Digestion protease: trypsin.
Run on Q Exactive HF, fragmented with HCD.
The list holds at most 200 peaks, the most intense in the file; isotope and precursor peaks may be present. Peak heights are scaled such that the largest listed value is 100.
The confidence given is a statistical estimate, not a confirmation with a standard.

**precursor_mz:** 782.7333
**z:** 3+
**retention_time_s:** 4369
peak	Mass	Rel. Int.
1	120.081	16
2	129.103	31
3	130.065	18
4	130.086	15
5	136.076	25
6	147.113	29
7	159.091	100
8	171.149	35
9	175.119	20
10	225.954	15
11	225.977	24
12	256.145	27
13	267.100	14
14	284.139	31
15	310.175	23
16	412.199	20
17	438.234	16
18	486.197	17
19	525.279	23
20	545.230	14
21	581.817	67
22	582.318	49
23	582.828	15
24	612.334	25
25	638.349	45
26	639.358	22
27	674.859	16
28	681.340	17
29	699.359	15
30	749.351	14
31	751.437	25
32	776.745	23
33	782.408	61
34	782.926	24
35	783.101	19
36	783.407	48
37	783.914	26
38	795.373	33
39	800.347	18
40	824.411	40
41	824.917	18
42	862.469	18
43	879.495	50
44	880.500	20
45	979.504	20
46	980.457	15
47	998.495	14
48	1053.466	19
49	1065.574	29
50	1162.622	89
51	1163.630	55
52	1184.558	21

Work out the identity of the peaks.
* 147.113 = y1
* 310.175 = y2
* 438.234 = y3
* 638.349 = y5
* 751.437 = y6
* 879.495 = y7
* 1065.574 = y8
* 1162.622 = y9
* 581.817 = y9^2
* 674.859 = y10^2
* 824.411 = y13^2
* 612.334 = b7
* 699.359 = b8
* 998.495 = b11
* 1184.558 = b12
* 129.103 = y1-18
* 130.086 = y1-17
* 862.469 = y7-17
* 980.457 = b11-18
* 171.149 = a2
* 256.145 = internal-WP-28
* 284.139 = internal-WP
* 412.199 = internal-PWQ
* 486.197 = internal-PN[Deamidated]SW
* 525.279 = internal-PWQI
* 136.076 = immonium Y
* 159.091 = immonium W
* 582.318 = y9^2+i
* 639.358 = y5+i
* 824.917 = y13^2+i
* 880.500 = y7+i
* 1163.630 = y9+i

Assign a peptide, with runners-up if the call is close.
VVGGEVASPN[Deamidated]SWPWQISLQYK (prob. 0.95)

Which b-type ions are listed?
b7, b8, b11 and b12.